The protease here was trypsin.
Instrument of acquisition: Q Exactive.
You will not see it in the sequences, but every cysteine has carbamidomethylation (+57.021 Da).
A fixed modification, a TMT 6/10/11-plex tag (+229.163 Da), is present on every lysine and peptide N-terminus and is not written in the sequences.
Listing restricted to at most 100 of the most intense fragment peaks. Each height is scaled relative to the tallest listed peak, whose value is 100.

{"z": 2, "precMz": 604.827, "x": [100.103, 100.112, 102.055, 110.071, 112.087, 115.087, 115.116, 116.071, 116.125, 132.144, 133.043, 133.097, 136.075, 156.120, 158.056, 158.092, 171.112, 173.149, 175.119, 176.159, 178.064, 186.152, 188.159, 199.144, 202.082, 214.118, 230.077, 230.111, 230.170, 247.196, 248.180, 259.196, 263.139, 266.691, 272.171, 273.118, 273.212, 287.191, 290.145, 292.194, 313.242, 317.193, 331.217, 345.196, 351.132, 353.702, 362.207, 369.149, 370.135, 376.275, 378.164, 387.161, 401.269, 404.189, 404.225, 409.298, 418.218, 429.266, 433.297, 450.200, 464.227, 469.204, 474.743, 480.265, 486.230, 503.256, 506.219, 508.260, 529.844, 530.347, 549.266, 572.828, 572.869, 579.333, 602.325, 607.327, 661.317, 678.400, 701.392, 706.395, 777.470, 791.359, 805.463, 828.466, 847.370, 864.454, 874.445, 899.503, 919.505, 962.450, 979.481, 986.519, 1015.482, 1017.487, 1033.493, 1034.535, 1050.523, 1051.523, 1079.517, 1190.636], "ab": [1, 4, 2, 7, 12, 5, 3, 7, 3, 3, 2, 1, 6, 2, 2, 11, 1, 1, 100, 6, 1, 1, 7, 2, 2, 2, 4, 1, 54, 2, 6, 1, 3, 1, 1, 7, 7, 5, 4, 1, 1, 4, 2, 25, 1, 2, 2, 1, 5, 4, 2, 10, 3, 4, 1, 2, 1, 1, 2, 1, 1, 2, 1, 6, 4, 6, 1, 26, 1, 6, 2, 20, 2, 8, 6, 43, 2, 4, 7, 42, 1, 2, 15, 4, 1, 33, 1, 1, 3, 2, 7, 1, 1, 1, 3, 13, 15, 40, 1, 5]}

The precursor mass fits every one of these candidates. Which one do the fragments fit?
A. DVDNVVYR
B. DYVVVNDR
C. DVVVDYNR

B fits best. The b and y ions that match come to 4 for A, 14 for B and 4 for C.

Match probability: 0.99
Peak labels: {"175.119": "y1 +R", "290.145": "y2 +D", "404.189": "y3 +N", "503.256": "y4 +V", "602.325": "y5 +V", "701.392": "y6 +V", "864.454": "y7 +Y", "345.196": "b1 +D", "508.260": "b2 +Y", "607.327": "b3 +V", "706.395": "b4 +V", "805.463": "b5 +V", "919.505": "b6 +N", "1034.535": "b7 +D", "158.092": "y1-NH3", "273.118": "y2-NH3", "387.161": "y3-NH3", "486.230": "y4-NH3", "480.265": "a2", "579.333": "a3", "678.400": "a4", "777.470": "a5", "199.144": "VV internal", "202.082": "ND-CO internal", "214.118": "VN internal", "230.077": "ND internal", "263.139": "YV internal", "362.207": "YVV internal", "112.087": "immonium R-NH3", "136.075": "immonium Y", "230.170": "tag ion"}